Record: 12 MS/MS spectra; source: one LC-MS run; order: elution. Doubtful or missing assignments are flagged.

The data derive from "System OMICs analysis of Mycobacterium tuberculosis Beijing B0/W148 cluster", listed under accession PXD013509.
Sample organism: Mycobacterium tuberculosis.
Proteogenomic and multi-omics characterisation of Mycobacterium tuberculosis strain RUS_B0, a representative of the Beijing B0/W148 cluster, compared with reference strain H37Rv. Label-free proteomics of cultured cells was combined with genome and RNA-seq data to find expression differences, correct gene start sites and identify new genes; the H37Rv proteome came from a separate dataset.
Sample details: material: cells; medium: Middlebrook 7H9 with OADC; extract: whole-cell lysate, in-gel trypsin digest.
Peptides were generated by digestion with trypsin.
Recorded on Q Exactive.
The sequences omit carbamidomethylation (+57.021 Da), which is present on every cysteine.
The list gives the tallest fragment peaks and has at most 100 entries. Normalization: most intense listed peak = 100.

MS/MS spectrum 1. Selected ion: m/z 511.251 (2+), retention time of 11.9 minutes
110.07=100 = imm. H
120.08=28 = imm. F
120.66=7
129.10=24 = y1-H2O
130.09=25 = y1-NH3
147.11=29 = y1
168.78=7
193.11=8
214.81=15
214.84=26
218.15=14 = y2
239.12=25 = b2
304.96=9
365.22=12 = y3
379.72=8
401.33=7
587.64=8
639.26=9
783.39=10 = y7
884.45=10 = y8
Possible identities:
1. HTTESTFAK - confident
Mods: none; Bonds covered: 5 of 8; Order not shown by the fragments: T3-T6

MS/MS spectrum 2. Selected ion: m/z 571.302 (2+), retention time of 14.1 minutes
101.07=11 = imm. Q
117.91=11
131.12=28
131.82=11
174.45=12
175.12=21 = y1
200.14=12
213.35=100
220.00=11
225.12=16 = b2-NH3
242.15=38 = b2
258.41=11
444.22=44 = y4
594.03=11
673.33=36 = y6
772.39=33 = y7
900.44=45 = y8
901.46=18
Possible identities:
1. LQQVTQPGDR - confident
Mods: none; Bonds covered: 5 of 9; Protein: Long-chain-fatty-acid--AMP ligase FadD32 (fadD32, O53580); Order not shown by the fragments: L1-Q2, T5-Q6, P7-D9

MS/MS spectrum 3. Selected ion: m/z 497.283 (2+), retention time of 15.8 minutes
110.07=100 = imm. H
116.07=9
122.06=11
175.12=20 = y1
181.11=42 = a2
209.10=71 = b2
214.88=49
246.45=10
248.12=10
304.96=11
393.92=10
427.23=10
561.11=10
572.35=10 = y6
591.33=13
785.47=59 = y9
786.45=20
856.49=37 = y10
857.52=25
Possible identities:
1. HAGGVAAAIAR - fairly confident
Mods: none; Bonds covered: 4 of 10; Protein: Uncharacterized protein Rv1899c (Rv1899c, P9WK29); Order not shown by the fragments: G3-V5, A6-A10

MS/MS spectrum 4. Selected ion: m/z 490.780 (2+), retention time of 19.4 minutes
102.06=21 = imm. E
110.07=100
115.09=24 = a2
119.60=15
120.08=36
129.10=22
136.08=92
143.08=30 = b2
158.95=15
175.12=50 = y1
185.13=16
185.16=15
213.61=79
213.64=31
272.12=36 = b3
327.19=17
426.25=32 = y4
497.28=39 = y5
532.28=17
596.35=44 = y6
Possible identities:
1. AAEIVAGPPR - confident
Mods: none; Bonds covered: 6 of 9; Protein: Dihydroneopterin aldolase (folB, P9WNC5); Order not shown by the fragments: G7-P9

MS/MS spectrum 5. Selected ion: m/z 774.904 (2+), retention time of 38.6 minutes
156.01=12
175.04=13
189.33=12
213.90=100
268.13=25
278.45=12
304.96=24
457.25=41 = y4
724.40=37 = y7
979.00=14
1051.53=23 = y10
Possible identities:
1. LVPTSPDDPAVPANR - tentative

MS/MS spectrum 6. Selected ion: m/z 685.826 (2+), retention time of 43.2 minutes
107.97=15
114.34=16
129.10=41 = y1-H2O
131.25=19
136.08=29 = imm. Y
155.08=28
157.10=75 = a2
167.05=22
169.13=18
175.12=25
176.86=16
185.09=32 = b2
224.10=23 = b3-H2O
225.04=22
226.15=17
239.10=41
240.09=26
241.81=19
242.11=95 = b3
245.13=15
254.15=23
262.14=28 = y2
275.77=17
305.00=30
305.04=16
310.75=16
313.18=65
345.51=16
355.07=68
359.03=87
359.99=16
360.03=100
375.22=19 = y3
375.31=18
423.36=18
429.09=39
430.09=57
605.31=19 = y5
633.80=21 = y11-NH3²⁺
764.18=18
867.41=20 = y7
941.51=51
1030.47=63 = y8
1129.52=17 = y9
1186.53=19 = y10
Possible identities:
1. SPGVYFDETIDK - confident
Mods: none; Bonds covered: 7 of 11; Protein: DNA-directed RNA polymerase subunit beta (rpoB, P9WGY9); Order not shown by the fragments: S1-P2, F6-D7, E8-T9, D11-K12

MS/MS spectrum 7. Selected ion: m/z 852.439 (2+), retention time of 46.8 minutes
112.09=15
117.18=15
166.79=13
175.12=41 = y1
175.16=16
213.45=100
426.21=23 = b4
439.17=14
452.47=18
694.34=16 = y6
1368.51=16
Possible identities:
1. RPGDLQTLEFVASDR - tentative

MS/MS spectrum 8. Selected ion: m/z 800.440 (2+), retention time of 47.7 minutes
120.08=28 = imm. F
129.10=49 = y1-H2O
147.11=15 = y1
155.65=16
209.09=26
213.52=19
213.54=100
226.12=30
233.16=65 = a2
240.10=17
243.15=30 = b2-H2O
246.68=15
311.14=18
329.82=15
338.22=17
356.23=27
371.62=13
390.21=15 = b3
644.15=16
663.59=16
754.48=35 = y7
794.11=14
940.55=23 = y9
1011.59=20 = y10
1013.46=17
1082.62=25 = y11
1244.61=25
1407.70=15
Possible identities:
1. FIEQAAADPNVLAIK - fairly confident
Mods: none; Bonds covered: 6 of 14; Protein: Polyphosphate kinase (ppk, P9WHV9); Order not shown by the fragments: F1-E3, A7-D8, P9-I14

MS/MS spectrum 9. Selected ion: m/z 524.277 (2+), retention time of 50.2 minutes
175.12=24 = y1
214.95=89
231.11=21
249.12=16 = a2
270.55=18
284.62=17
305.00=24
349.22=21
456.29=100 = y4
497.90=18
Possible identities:
1. EFSIDPALR - fairly confident
Mods: none; Bonds covered: 2 of 8; Protein: Uncharacterized protein Rv1480 (Rv1480, P9WLX5); Order not shown by the fragments: E1-D5, P6-L8

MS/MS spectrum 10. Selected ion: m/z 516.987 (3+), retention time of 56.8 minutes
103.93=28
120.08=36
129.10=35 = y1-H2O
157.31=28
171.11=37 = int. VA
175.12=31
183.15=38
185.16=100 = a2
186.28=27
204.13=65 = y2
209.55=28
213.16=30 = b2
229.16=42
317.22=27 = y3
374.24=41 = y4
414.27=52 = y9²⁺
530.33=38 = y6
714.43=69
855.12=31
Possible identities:
1. LVAAGVNPIALGVGIGK - fairly confident
Mods: none; Bonds covered: 6 of 16; Protein: Chaperonin GroEL 1 (groEL1, P9WPE9); Order not shown by the fragments: L1-V2, A3-P8, I9-L11, G12-V13, G16-K17

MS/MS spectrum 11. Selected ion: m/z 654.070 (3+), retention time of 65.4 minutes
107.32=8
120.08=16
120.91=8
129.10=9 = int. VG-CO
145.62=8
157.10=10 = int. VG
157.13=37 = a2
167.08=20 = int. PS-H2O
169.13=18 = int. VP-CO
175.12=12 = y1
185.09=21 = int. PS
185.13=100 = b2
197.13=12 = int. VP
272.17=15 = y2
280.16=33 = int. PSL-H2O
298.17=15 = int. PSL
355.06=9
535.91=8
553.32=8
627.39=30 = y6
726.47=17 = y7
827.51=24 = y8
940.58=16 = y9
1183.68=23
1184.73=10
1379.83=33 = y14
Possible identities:
1. LAVPSLPVGSVLTVGLGKPR - fairly confident
Mods: none; Bonds covered: 8 of 19; Protein: Probable cytosol aminopeptidase (pepA, P9WHT3); Order not shown by the fragments: L1-A2, V3-L6, P7-V11, G15-K18

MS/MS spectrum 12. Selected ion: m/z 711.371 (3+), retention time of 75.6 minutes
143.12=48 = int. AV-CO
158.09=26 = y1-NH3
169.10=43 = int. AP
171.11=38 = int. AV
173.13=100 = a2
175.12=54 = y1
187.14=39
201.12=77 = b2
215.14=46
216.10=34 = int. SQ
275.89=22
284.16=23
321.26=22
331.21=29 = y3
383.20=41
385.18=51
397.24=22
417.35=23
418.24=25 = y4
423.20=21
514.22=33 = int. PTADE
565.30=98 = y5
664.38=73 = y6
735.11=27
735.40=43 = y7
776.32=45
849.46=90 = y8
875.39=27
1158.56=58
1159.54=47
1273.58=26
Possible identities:
1. SILSQAAPTADEVNAVFSGVR - fairly confident
Mods: none; Bonds covered: 8 of 20; Protein: MCE-family protein MCE1F (mce1F, A0A655IHJ4); Order not shown by the fragments: S1-I2, L3-V13, G19-V20